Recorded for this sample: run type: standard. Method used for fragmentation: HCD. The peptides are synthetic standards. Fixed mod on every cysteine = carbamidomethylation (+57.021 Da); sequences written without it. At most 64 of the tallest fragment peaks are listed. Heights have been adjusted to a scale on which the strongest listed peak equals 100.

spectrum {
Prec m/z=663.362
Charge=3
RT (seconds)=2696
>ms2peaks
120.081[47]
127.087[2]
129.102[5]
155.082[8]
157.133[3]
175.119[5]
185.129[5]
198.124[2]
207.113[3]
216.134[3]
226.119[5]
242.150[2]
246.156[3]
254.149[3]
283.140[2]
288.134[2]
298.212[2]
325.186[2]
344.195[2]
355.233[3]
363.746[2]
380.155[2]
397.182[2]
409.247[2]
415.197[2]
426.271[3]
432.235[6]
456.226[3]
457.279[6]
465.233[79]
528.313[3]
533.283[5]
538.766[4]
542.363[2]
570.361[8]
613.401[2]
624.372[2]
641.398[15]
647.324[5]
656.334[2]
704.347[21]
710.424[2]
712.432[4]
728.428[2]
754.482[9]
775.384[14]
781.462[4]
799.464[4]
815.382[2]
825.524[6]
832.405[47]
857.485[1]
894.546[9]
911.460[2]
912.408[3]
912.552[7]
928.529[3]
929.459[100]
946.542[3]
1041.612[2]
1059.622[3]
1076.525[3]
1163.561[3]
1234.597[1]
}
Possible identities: {"SKQLIALASFPGAGNTWAR": "very strong"}
Calculated monoisotopic mass: 1987.0639 Da; Matched intensity: 89%; Backbone bonds with an ion: 17 of 18; Measured neutral mass: 1987.064 Da
Peak labels:
120.08 → immonium F
127.09 → internal-PG-CO
155.08 → internal-PG
157.13 → internal-IA-CO
175.12 → y1
185.13 → internal-IA
198.12 → b2-H2O
216.13 → b2
226.12 → internal-PGA
242.15 → internal-QL
246.16 → y2
283.14 → internal-PGAG
288.13 → internal-TW
298.21 → internal-LIA
344.20 → b3
355.23 → internal-QLI
397.18 → internal-PGAGN
426.27 → internal-QLIA
432.24 → y3
456.23 → y9-H2O²⁺
457.28 → b4
465.23 → y9²⁺
533.28 → y4
538.77 → y10²⁺
542.36 → a5
570.36 → b5
613.40 → a6
624.37 → b6-NH3
641.40 → b6
647.32 → y5
704.35 → y6
754.48 → b7
775.38 → y7
815.38 → y8-NH3
825.52 → b8
832.41 → y8
894.55 → b9-H2O
912.55 → b9
929.46 → y9
1041.61 → b10-H2O
1059.62 → b10
1076.53 → y10
1163.56 → y11
1234.60 → y12